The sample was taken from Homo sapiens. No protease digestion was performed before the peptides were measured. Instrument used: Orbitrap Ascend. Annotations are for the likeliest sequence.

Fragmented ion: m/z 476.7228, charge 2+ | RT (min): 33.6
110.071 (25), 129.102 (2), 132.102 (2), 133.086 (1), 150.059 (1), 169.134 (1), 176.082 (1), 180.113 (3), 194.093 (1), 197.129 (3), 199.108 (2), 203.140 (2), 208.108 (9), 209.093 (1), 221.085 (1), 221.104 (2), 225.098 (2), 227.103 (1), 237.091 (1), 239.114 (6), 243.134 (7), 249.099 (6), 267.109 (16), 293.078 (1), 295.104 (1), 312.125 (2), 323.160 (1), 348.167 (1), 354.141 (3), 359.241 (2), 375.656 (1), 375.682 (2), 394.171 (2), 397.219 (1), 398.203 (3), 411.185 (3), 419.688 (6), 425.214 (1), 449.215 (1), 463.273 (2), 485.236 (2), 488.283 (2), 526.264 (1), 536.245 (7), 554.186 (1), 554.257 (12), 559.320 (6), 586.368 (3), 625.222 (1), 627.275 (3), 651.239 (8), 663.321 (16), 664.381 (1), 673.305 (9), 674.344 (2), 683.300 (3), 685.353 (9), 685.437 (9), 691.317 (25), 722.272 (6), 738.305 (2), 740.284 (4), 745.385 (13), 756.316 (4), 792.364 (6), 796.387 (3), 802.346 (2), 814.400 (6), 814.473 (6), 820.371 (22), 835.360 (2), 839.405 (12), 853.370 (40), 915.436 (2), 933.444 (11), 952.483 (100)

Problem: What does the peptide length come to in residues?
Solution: Residue count: 9.

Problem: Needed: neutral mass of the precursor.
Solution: Mass (neutral) 951.431 Da, computed as (m/z − 1.00728) × 2.

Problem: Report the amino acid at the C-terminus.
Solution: Leucine or isoleucine [L/I].

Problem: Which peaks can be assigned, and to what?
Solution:
y1+ 132.102
y2+ 203.140
y4+ 397.219
y6+ 627.275
y7+ 756.316
y8+ 853.370
b2+ 197.129
b7++ 375.656
y7-H2O+ 738.305
y8-H2O+ 835.360
a2+ 169.134
imm H 110.071

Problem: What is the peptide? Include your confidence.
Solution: VPEDDGHAL
Assignment confidence: 0.99